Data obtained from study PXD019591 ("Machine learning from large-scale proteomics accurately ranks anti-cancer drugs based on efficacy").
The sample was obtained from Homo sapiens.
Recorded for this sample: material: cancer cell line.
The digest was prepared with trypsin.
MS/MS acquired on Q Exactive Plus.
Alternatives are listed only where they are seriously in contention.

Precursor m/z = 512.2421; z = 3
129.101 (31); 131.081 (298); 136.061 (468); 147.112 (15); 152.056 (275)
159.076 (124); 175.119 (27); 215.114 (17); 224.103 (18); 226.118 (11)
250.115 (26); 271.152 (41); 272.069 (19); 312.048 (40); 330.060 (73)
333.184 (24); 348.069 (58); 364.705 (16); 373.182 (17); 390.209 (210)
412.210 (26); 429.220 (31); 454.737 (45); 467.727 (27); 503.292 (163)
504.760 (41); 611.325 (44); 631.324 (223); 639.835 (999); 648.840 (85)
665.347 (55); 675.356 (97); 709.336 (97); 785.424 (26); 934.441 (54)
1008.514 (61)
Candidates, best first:
- SAGGRPGS[Phospho]GPQLGTGR (confidence 99%)
PTMs: phosphorylation on S8 | Chemical formula: C58H100N23O24P | Monoisotopic mass: 1533.7049 Da | Mass error: -0.3 ppm | Matched intensity: 62% | Bonds covered: 8 of 15 | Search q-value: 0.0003 | Protein match: PDZ domain-containing protein GIPC1 (GIPC1, O14908) | Protein's organism: Homo sapiens | Observed mass: 1533.704 Da
Ion assignments: [(131.081, "a2"), (159.076, "b2"), (175.119, "y1"), (215.114, "b5 2+"), (226.118, "internal PQ"), (271.152, "internal GGR"), (333.184, "y3"), (364.705, "y7 2+"), (373.182, "y4-NH3"), (390.209, "y4"), (429.220, "b5"), (467.727, "b11-H3PO4 2+"), (503.292, "y5"), (504.760, "y11-H3PO4 2+"), (611.325, "y13-H3PO4 2+"), (639.835, "y14-H3PO4 2+"), (675.356, "y15-H3PO4 2+"), (709.336, "b9-H3PO4"), (785.424, "y8"), (934.441, "b11-H3PO4"), (1008.514, "y11-H3PO4")]